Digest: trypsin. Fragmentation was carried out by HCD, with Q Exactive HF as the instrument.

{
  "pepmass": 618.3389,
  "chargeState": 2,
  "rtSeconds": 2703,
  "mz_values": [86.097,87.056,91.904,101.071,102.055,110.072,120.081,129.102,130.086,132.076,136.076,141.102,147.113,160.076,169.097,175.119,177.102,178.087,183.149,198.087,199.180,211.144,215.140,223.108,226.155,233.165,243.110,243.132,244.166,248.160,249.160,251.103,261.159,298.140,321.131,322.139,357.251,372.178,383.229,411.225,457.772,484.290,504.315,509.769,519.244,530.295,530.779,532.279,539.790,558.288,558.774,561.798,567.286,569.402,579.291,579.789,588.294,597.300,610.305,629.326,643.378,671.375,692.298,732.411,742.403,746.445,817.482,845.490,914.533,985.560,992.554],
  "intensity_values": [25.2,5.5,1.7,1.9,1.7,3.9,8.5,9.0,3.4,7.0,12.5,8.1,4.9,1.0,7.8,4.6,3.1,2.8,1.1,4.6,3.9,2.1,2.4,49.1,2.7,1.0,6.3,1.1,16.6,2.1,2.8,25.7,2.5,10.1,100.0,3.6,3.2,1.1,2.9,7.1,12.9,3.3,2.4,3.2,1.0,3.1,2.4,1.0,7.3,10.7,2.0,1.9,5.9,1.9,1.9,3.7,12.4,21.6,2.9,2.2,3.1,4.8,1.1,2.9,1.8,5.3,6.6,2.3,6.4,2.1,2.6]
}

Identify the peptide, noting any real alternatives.
SYAPAEIFLPK
Reliability: confident

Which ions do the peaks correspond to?
m/z 147.113: y1
m/z 244.166: y2
m/z 357.251: y3
m/z 504.315: y4
m/z 746.445: y6
m/z 817.482: y7
m/z 914.533: y8
m/z 457.772: y8^2+
m/z 985.560: y9
m/z 251.103: b2
m/z 322.139: b3
m/z 129.102: y1-H2O
m/z 130.086: y1-NH3
m/z 226.155: y2-H2O
m/z 484.290: y9-H2O^2+
m/z 223.108: a2
m/z 298.140: internal-PAE
m/z 411.225: internal-PAEI
m/z 671.375: internal-PAEIFL
m/z 86.097: Imm-L/I
m/z 102.055: Imm-E
m/z 120.081: Imm-F
m/z 136.076: Imm-Y

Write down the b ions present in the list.
b2 and b3.

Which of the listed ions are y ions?
y1, y2, y3, y4, y6, y7, y8 and y9.

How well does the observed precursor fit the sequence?
theoretical_mz=618.3372; error=+2.8 ppm.

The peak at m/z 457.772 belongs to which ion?
At m/z 457.772: y8^2+, corresponding to the last 8 residues (PAEIFLPK), charge 2+.